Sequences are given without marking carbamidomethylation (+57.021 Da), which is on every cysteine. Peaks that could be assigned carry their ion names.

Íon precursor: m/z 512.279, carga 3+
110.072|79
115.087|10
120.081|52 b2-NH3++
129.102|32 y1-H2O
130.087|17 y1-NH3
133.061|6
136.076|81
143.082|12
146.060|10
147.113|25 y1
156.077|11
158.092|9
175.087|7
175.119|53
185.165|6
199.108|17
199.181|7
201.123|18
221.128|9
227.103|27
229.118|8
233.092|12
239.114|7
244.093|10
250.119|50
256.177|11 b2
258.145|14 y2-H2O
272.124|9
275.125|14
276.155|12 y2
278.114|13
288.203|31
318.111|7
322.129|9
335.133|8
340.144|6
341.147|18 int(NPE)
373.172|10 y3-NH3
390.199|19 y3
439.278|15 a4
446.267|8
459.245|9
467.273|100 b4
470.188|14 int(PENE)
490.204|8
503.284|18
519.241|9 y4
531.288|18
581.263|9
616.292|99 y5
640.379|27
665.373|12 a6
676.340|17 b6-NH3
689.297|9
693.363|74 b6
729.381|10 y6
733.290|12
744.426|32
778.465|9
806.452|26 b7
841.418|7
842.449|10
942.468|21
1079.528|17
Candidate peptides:
1. RVPNPELIPENEK | 0.99
Formula: C67H111N19O22; Measured neutral mass: 1533.815 Da; Residues the ladder does not order: R1-V2, P3-N4, P5-E6

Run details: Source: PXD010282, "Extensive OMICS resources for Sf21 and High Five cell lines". The study's record names Spodoptera frugiperda and Trichoplusia ni. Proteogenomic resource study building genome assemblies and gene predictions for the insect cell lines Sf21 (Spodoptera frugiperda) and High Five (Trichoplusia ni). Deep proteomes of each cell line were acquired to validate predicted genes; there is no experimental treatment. Sample conditions: strain: Sf21; material: cells; extract: tryptic peptides, high pH reversed-phase prefractionated; method: MaxQuant Andromeda peak list, HCD FTMS. Digest: trypsin. Fragments with a clear isotope pattern were recalculated as singly charged ions.